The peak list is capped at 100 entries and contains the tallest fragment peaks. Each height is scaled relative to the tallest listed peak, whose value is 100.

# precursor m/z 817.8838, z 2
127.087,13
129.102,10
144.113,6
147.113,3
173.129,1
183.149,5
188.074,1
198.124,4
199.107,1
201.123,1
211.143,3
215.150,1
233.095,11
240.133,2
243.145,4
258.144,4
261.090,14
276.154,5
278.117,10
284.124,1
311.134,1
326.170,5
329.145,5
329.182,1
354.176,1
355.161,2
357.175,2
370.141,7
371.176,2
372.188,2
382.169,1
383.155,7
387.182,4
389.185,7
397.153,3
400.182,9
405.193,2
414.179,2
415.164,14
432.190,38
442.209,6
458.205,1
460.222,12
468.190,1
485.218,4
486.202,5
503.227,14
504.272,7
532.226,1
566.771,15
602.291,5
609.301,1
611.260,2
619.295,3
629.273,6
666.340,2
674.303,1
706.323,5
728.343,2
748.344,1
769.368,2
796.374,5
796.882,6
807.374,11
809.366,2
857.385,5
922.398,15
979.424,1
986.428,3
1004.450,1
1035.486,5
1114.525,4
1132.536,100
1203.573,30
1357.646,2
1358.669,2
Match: [+43.0058]-MEKAPIDTSDVEEK (confidence 0.95)
Calculated monoisotopic mass: 1633.7505 Da | Error: +1.5 ppm | Explained intensity: 65% | Protein: Exosome complex component RRP45 (EXOSC9, Q06265) | Location: 298-311 | Precursor neutral mass: 1633.753 Da | Stretches of unproven order: M1-E2
Fragment matches:
147.113,y_1
276.154,y_2
405.193,y_3
504.272,y_4
619.295,y_5
706.323,y_6
807.374,y_7
922.398,y_8
1035.486,y_9
1132.536,y_10
566.771,y_10++
1203.573,y_11
602.291,y_11++
666.340,y_12++
432.190,b_3
503.227,b_4
129.102,y_1-H2O
258.144,y_2-H2O
387.182,y_3-H2O
1114.525,y_10-H2O
414.179,b_3-H2O
415.164,b_3-NH3
485.218,b_4-H2O
486.202,b_4-NH3
809.366,prec-NH3++
183.149,internal-PI-CO
211.143,internal-PI
326.170,internal-PID
329.182,internal-EKA
629.273,internal-PIDTSD

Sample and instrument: Sampled organism(s): Homo sapiens. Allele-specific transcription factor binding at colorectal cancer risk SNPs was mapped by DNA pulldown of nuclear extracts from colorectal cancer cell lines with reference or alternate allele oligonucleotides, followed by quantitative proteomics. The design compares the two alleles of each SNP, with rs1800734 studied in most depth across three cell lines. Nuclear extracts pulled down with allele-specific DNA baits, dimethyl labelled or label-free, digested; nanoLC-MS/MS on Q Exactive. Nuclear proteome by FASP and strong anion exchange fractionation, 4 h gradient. Sample details: strain: LoVo. Proteins were cut into peptides with trypsin. The spectra were recorded with HCD fragmentation.